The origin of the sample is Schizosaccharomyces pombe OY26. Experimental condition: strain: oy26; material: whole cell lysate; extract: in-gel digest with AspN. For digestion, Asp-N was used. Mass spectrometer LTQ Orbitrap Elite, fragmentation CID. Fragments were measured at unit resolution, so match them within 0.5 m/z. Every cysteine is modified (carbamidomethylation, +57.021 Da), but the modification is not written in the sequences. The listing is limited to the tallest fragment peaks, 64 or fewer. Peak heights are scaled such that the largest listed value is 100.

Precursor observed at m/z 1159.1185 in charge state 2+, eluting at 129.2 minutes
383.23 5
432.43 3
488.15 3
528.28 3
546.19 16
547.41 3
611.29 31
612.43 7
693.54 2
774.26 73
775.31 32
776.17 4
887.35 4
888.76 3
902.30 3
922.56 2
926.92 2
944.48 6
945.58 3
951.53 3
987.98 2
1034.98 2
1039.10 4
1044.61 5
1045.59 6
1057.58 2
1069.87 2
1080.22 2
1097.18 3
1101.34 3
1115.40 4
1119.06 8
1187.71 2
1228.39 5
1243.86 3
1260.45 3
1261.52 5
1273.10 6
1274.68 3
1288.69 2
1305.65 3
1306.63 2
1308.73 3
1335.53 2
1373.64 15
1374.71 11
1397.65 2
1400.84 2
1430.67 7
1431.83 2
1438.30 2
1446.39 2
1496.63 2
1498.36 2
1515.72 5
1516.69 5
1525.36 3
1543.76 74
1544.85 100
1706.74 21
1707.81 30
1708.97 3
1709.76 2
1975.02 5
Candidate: DATTVLSRSISELGIYPAVDPL
Reliability: good
Close rivals: none
Mods: none
Molecular formula: C103H169N25O35
Theoretical neutral mass: 2316.2213 Da
Precursor mass error: +0.5 ppm
From protein: ATP synthase subunit beta, mitochondrial (atp2, P22068)
Location: 376-397
Measured neutral mass: 2316.222 Da
Order not shown by the fragments: D1-V5, L6-I10, S11-E12, P17-L22
Assigned peaks:
383.23 5 n/a
432.43 3 n/a
488.15 3 b5
528.28 3 n/a
546.19 16 n/a
547.41 3 n/a
611.29 31 y6
612.43 7 y6 13C
693.54 2 n/a
774.26 73 y7
775.31 32 y7 13C
776.17 4 n/a
887.35 4 y8
888.76 3 n/a
902.30 3 n/a
922.56 2 n/a
926.92 2 n/a
944.48 6 y9
945.58 3 y9 13C
951.53 3 n/a
987.98 2 n/a
1034.98 2 n/a
1039.10 4 n/a
1044.61 5 b10
1045.59 6 n/a
1057.58 2 y10
1069.87 2 n/a
1080.22 2 n/a
1097.18 3 n/a
1101.34 3 n/a
1115.40 4 n/a
1119.06 8 n/a
1187.71 2 n/a
1228.39 5 n/a
1243.86 3 n/a
1260.45 3 b12
1261.52 5 n/a
1273.10 6 n/a
1274.68 3 n/a
1288.69 2 n/a
1305.65 3 n/a
1306.63 2 n/a
1308.73 3 n/a
1335.53 2 n/a
1373.64 15 b13
1374.71 11 b13 13C
1397.65 2 n/a
1400.84 2 n/a
1430.67 7 b14
1431.83 2 b14 13C
1438.30 2 n/a
1446.39 2 n/a
1496.63 2 n/a
1498.36 2 n/a
1515.72 5 a15
1516.69 5 n/a
1525.36 3 n/a
1543.76 74 b15
1544.85 100 n/a
1706.74 21 b16
1707.81 30 n/a
1708.97 3 n/a
1709.76 2 n/a
1975.02 5 n/a